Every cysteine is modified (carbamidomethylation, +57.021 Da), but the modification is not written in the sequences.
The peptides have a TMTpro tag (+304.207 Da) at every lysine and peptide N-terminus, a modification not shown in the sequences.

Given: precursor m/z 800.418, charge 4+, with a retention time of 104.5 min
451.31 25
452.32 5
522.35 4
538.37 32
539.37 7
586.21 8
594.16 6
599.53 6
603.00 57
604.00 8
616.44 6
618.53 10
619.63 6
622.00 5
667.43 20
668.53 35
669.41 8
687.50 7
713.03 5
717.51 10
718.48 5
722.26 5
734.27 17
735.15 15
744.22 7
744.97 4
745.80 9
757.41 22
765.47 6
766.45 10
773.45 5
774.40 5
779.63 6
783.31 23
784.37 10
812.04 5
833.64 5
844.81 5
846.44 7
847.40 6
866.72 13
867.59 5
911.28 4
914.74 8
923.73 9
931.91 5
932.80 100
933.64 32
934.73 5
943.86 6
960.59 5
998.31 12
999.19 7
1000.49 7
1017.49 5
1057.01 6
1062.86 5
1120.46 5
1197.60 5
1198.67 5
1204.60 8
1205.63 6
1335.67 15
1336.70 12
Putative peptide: IAEVENDEMPADLPSLAADFVESK
Confidence in the match: 0.99
Matched intensity: 55% | Cleavages seen: 11 of 23 | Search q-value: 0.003 | Source protein: Albumin (ALB, P02768) | Order not shown by the fragments: I1-E3, D7-E8, P10-L13, P14-F20
Annotation:
932.80 → y15++
603.00 → b8++
668.53 → b9++
538.37 → y2
451.31 → y1
667.43 → y3
1335.67 → b9
866.72 → b13++
1336.70 → b9 isotope
998.31 → y16++
717.51 → b4
766.45 → y4
618.53 → b3
923.73 → y15-H2O++
1204.60 → b8
846.44 → b5
539.37 → y2 isotope
1205.63 → b8 isotope
718.48 → b4 isotope
452.32 → y1 isotope
960.59 → b6

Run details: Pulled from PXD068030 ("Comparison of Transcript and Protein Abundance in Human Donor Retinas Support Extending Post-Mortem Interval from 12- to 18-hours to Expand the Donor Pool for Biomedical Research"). Organism(s): Homo sapiens. The digest was prepared with trypsin. Spectra were recorded on Orbitrap Eclipse using CID fragmentation. Fragments were measured at unit resolution, so match them within 0.5 m/z.